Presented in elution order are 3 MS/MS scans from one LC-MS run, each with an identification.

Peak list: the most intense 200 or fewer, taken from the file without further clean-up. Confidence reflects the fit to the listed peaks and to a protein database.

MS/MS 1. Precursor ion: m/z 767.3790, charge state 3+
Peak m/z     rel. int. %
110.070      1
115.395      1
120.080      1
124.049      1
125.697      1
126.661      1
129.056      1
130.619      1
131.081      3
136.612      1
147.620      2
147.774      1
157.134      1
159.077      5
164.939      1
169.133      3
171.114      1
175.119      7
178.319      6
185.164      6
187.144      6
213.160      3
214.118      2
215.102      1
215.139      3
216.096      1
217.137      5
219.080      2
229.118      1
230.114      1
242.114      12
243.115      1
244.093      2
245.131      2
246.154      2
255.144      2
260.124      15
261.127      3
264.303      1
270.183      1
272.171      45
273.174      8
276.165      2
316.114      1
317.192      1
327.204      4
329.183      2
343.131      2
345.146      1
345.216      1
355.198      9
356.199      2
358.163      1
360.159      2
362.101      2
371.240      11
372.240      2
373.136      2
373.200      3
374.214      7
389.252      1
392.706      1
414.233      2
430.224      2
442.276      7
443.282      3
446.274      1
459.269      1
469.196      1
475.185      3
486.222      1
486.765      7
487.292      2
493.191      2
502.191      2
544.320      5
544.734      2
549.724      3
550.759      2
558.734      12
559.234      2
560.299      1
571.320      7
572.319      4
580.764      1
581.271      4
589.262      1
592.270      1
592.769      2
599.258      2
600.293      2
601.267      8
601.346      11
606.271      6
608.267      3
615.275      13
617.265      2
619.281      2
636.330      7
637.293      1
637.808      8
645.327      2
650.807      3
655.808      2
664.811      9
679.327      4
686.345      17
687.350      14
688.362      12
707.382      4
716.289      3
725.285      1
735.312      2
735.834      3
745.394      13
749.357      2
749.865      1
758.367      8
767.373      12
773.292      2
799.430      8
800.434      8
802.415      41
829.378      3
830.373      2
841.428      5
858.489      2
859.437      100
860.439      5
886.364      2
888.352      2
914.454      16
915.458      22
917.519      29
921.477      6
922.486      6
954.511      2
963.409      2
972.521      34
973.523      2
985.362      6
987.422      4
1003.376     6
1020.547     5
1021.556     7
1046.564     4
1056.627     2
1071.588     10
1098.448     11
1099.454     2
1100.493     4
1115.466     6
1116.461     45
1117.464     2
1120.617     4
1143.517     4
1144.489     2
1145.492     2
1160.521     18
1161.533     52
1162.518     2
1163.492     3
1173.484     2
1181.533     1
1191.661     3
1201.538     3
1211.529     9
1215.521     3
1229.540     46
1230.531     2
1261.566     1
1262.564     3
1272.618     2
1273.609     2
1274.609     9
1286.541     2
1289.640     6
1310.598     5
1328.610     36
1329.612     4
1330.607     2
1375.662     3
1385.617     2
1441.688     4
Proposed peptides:
* ETGGENHYDLIVIGGGSGGLGAAR | 99%
Peak identities:
imm(H) 110.070
internal-TG-CO 131.081
internal-TG 159.077
internal-IG 171.114
y1 175.119
internal-IV-CO 185.164
internal-IV 213.160
internal-TGG 216.096
internal-DL 229.118
internal-EN 244.093
y2 246.154
a3 260.124
a3 M+1 261.127
internal-VIG 270.183
y3 317.192
internal-VIGG 327.204
y9++ 373.200
y4 374.214
y10-H2O++ 392.706
y11++ 430.224
y12++ 486.765
b9++ 502.191
y6 544.320
b10-H2O++ 549.724
b10++ 558.734
b10++ M+1 559.234
y7 601.346
b11-H2O++ 606.271
b11++ 615.275
b12-H2O++ 655.808
b12++ 664.811
b7 725.285
y9 745.394
y10 802.415
y11-H2O 841.428
y11 859.437
y11 M+1 860.439
b8 888.352
y12-H2O 954.511
y12 972.521
y12 M+1 973.523
b9-H2O 985.362
b9 1003.376
y13 1071.588
b10-H2O 1098.448
b10-H2O M+1 1099.454
b10 1116.461
b10 M+1 1117.464
b11-H2O 1211.529
b11 1229.540
b12-H2O 1310.598
b12 1328.610
b12 M+1 1329.612
b12 M+2 1330.607
b13 1441.688
Probably mixed in: LMQDEPLANTFVR, 2+, precursor 767.39. Ions: b2 245.131, y6 707.382, y8 917.519, y9 1046.564, y11 1289.640

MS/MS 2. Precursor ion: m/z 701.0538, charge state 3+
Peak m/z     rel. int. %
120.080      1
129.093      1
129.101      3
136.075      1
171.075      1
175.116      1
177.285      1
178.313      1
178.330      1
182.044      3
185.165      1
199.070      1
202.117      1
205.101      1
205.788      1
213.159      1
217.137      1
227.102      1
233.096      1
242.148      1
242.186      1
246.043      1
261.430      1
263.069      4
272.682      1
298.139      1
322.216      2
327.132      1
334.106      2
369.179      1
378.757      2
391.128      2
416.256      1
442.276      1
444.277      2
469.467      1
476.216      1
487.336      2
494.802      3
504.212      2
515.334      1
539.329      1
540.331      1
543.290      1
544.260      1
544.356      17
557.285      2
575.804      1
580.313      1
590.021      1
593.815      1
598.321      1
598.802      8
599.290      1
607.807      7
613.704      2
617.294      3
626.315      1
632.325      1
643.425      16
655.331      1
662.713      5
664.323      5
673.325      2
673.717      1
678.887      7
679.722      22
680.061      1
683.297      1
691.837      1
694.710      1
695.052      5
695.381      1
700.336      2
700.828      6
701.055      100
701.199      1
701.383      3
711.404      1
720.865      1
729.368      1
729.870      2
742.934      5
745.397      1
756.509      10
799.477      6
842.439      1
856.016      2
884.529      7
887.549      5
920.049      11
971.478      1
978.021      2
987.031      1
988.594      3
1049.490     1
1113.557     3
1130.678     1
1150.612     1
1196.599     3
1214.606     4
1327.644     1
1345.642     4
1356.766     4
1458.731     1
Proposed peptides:
* DM[Oxidation]AGLLKPEAATMLVGALRK | 99%
Peak identities:
y1-H2O 129.101
internal-LV-CO 185.165
b2-CH4SO 199.070
internal-TM-CO 205.101
internal-LV 213.159
internal-PE 227.102
internal-TM 233.096
internal-AGL 242.148
internal-LK 242.186
b2 263.069
y5++ 272.682
internal-PEA 298.139
y6++ 322.216
b4-CH4SO 327.132
b3 334.106
internal-PEAA 369.179
y7++ 378.757
b4 391.128
y8++ 444.277
a5 476.216
y4 487.336
y9++ 494.802
b5 504.212
y5 544.356
b11++ 557.285
y17+++ 590.021
b12-H2O++ 598.802
b6-H2O 599.290
b12++ 607.807
y18+++ 613.704
b6 617.294
y6 643.425
y19+++ 662.713
b13-H2O++ 664.323
b13++ 673.325
y13++ 678.887
p-CH4SO+++ 679.722
p-CH4SO+++ M+1 680.061
p-H2O+++ 695.052
p-H2O+++ M+1 695.381
p+++ 701.055
p+++ M+1 701.383
b14-H2O++ 720.865
b14++ 729.870
y14++ 742.934
b7 745.397
y7 756.509
y15++ 799.477
b8 842.439
y16++ 856.016
y17++ 884.529
y8 887.549
y18++ 920.049
b9 971.478
b19++ 978.021
y9 988.594
b11 1113.557
y11 1130.678
b12-CH4SO 1150.612
b12-H2O 1196.599
b12 1214.606
b13-H2O 1327.644
b13 1345.642
y13 1356.766
b14 1458.731

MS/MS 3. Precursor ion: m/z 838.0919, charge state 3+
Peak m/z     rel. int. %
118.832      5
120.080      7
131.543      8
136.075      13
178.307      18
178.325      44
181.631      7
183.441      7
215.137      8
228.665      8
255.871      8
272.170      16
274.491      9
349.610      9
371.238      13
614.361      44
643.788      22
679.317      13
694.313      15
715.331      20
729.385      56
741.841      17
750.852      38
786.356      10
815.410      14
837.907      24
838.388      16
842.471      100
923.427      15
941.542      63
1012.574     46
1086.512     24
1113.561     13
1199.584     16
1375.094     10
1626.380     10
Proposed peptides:
* LTPEHTISAYSDNAAVIDGSVVPR | 90%
Peak identities:
imm(Y) 136.075
b2 215.137
y2 272.170
y3 371.238
y6 614.361
b13++ 715.331
y7 729.385
b14-H2O++ 741.841
b14++ 750.852
b15++ 786.356
y8 842.471
y9 941.542
y10 1012.574
b10 1113.561

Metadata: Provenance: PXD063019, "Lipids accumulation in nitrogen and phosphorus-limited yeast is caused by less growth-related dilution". Species listed for the study: Yarrowia lipolytica and Rhodotorula toruloides. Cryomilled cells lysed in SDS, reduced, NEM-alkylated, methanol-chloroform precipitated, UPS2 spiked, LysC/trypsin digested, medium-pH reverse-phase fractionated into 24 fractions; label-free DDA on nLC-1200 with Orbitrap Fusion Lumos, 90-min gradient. Sample conditions: strain: IFO0880; material: cells; method: label-free data-dependent acquisition, Orbitrap Fusion Lumos. Proteolysis: trypsin. Fragmentation used: HCD.